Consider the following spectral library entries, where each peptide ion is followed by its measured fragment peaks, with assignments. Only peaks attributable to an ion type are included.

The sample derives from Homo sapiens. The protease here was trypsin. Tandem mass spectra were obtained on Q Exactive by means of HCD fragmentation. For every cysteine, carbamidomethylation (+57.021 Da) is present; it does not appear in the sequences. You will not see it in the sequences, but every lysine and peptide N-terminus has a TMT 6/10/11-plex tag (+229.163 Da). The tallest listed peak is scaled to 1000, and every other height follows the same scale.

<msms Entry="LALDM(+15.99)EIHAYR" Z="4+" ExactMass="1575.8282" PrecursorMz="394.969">
<mz_array>136.076 158.092 175.119 181.108 209.103 230.170 251.150 273.642 315.259 321.156 338.182 343.254 362.182 380.192 385.700 386.296 409.219 414.291 527.375 529.251 546.278 642.402 659.362 770.394 788.405</mz_array>
<intensity_array>62 51 221 37 121 640 48 143 400 50 155 1000 68 54 37 208 323 954 65 63 483 32 133 81 182</intensity_array>
<annotation>"Y immonium" "y1-NH3" "y1" "internal HA-CO" "internal HA" "intact tag" "internal IH" "y4^2" "a1" "y2-NH3" "y2" "b1" "internal EIH-H2O" "internal EIH" "y6-H2O^2" "a2" "y3" "b2" "b3" "y4-NH3" "y4" "b4" "y5" "y6-H2O" "y6"</annotation>
</msms>
Match confidence: 0.90

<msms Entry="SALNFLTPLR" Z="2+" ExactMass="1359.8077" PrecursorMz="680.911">
<mz_array>120.081 158.092 175.119 183.149 211.144 230.170 234.124 262.119 271.177 289.208 317.203 360.245 368.229 385.255 388.240 473.331 501.323 587.371 615.367 671.907 734.439 762.437 860.499 875.519 958.551 973.579 976.569 1044.617</mz_array>
<intensity_array>797 175 1000 151 133 672 37 40 123 68 265 71 385 216 394 44 183 42 737 58 166 630 58 311 86 50 214 136</intensity_array>
<annotation>"F immonium" "y1-NH3" "y1" "internal PL-CO" "internal PL" "intact tag" "internal NF-CO" "internal NF" "y2-NH3" "a1" "b1" "a2" "y3-NH3" "y3" "b2" "a3" "b3" "a4" "b4" "precursor-H2O^2" "a5" "b5" "y7" "b6" "b7-H2O" "y8" "b7" "y9"</annotation>
</msms>
Match confidence: 0.99

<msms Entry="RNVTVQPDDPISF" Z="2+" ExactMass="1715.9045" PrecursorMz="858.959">
<mz_array>120.081 166.086 183.149 185.092 201.123 211.144 213.087 230.170 253.119 298.177 326.171 328.114 425.166 463.254 464.283 500.314 570.323 582.356 618.829 627.835 676.364 683.405 700.430 771.506 782.470 790.360 799.499 899.562 910.533 927.558 1139.633 1237.639 1254.663</mz_array>
<intensity_array>32 73 238 33 22 101 95 243 101 103 35 289 80 54 434 32 259 78 170 1000 165 119 43 128 83 22 194 150 147 346 138 50 337</intensity_array>
<annotation>"F immonium" "y1" "internal PI-CO" "internal PD-CO" "internal VT" "internal PI" "internal PD" "intact tag" "y2" "internal PIS" "internal DPI" "internal PDD" "internal PDDP" "y4" "b6^2" "b2" "b8^2" "b3-NH3" "b9-H2O^2" "b9^2" "b10^2" "b4-NH3" "b4" "a5" "b5-NH3" "y7" "b5" "a6" "b6-NH3" "b6" "b8" "b9-NH3" "b9"</annotation>
</msms>
Match confidence: 0.99